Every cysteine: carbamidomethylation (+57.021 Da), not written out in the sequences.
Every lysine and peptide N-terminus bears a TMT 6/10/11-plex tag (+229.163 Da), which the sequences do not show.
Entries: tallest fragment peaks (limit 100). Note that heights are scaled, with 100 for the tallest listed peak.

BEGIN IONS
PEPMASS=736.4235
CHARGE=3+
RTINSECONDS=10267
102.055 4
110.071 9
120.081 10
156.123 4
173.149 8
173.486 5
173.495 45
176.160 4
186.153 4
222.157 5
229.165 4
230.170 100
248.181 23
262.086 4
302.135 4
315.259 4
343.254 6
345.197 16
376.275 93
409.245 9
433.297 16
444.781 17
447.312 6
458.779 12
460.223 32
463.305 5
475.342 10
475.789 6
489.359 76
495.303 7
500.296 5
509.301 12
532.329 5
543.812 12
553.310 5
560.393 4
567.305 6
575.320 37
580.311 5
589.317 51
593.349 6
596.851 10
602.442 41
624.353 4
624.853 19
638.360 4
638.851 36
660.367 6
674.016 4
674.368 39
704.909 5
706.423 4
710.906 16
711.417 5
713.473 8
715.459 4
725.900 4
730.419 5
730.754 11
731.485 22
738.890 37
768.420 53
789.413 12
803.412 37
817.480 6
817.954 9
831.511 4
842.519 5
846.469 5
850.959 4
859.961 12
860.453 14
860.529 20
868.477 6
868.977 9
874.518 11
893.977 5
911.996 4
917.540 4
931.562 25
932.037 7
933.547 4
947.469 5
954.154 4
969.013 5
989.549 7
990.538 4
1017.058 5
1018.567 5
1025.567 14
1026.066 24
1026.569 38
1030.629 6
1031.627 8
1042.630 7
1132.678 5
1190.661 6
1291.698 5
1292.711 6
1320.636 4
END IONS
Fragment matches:
y(1) +K: 376.275
y(2) +L: 489.359
y(3) +L: 602.442
y(4) +E: 731.485
y(5) +E: 860.529
y(6) +A: 931.562
y(7) +V: 1030.629
y(8) +C: 1190.661
y(9) +T: 1291.698
y(11)(2+) +KV: 874.518
y(12)(2+) +D: 932.037
b(1) +D: 345.197
b(2) +D: 460.223
b(3) +K: 817.480
b(3)(2+): 409.245
b(4)(2+) +V: 458.779
b(5)(2+) +T: 509.301
b(6)(2+) +C: 589.317
b(7)(2+) +V: 638.851
b(8)(2+) +A: 674.368
b(9)(2+) +E: 738.890
b(10)(2+) +E: 803.412
b(11)(2+) +L: 859.961
y(4)-H2O: 713.473
y(5)-H2O: 842.519
b(5)-H2O(2+): 500.296
b(6)-H2O(2+): 580.311
p-H2O(3+): 730.419
p-NH3(3+): 730.754
int TC: 262.086
Imm-E: 102.055
cleaved tag: 230.170
y(7) 13C: 1031.627
y(9) 13C: 1292.711
Proposed peptides:
1. DDKVTCVAEELLK - confident
Mods: only the fixed ones; Precursor error: -0.0 ppm; Cleavages seen: 12 of 12; Measured neutral mass: 2206.249 Da; Stretches of unproven order: none

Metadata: The sample originates from Sus scrofa domesticus. Conditions of this sample: strain: Large White; material: myocardial tissue. Proteins were cut into peptides with trypsin. The measurements used Orbitrap Fusion as the mass spectrometer and HCD for fragmentation.